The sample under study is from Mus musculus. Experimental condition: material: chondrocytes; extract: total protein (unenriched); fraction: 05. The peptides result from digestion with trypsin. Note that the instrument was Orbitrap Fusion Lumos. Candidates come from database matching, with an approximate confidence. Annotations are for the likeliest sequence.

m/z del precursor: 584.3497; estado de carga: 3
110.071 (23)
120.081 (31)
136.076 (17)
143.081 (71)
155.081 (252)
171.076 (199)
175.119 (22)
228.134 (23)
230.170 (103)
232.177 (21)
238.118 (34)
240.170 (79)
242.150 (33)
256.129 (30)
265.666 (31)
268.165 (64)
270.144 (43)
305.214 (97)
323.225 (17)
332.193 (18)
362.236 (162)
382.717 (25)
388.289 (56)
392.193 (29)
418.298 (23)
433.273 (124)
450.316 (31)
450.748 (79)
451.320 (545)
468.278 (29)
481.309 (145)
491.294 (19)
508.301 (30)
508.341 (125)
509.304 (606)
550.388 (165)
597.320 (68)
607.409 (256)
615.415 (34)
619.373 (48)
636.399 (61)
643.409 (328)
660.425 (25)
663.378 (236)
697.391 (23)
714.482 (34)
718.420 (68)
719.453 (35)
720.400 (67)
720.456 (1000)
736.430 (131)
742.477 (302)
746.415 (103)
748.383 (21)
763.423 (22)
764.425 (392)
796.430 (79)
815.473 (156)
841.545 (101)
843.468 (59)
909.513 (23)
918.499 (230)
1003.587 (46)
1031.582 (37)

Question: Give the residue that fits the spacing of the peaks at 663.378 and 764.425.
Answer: They sit 101.047 apart, and that matches threonine (T) (residue mass 101.048).

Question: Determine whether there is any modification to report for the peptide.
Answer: The answer is yes: a TMTpro tag on the N-terminus, oxidation on P9 and a TMTpro tag on K12.

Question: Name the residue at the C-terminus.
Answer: Residue: lysine (K).

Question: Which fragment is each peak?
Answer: 451.32 (y_1); 550.39 (y_2); 607.41 (y_3); 720.46 (y_4); 362.24 (b_1); 509.30 (b_2); 663.38 (b_4); 764.43 (b_5); 918.50 (b_7); 1031.58 (b_8); 491.29 (b_2-H2O); 746.42 (b_5-H2O); 843.47 (b_6-H2O); 481.31 (a_2); 736.43 (a_5); 1003.59 (a_8); 143.08 (P[Oxidation]G-CO internal); 155.08 (PG internal); 171.08 (P[Oxidation]G internal); 238.12 (PGT-H2O internal); 256.13 (PGT internal); 268.17 (PGL internal); 270.14 (P[Oxidation]GV internal); 120.08 (F immonium); 305.21 (intact tag)

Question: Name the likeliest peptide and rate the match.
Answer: {"[TMTpro]-GFPGTPGLP[Oxidation]GVK[TMTpro]": "fairly high, 90%"}

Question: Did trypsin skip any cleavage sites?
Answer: None.

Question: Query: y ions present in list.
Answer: y1, y2, y3 and y4.

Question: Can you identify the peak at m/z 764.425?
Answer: m/z 764.425 is b_5: the first 5 residues (GFPGT), charge 1+.

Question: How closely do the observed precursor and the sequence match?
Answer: Expected m/z 584.3498; deviation -0.1 ppm.